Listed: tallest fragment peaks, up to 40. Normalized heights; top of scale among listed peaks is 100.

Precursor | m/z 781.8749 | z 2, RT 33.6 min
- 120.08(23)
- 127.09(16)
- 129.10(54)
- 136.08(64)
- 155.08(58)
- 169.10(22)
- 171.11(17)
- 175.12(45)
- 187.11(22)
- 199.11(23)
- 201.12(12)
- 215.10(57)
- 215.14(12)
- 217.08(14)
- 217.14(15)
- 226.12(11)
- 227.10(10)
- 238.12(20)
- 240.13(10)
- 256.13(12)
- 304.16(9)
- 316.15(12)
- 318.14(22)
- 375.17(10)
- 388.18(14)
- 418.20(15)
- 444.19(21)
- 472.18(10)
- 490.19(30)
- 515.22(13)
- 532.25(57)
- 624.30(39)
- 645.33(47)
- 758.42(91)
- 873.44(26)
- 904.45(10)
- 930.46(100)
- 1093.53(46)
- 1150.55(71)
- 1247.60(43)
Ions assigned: int. PG-CO 127.09 | Y immonium 136.08 | int. PG 155.08 | int. TP-CO 171.11 | y1+ 175.12 | a2+ 187.11 | int. TP 199.11 | b2+ 215.10 | int. DT 217.08 | int. TPG-H2O 238.12 | int. TPG 256.13 | y2+ 304.16 | b3+ 316.15 | int. PGY 318.14 | int. PGYG 375.17 | y3+ 418.20 | int. PGYGD 490.19 | y4-NH3+ 515.22 | y4+ 532.25 | y11++ 624.30 | y5+ 645.33 | y6+ 758.42 | y7+ 873.44 | y8+ 930.46 | y9+ 1093.53 | y10+ 1150.55 | y11+ 1247.60
Potential peptides: {"VDTPGYGDLINNER": "99%"}
PTMs: none | Elemental formula: C66H103N19O25 | Calculated monoisotopic mass: 1561.7372 Da | Bonds covered: 12 of 13 | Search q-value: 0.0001 | Protein: Cell division/GTP binding protein (AA0117_g12011, A0A177D564) | Precursor neutral mass: 1561.735 Da | Cleavage: one end was not made by the enzyme | Order taken from the database: V1-D2

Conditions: Conditions of this sample: organism: Alternaria alternata; material: resting conidia. Peptides were generated by digestion with trypsin. The mass spectrometer used for acquisition was Q Exactive.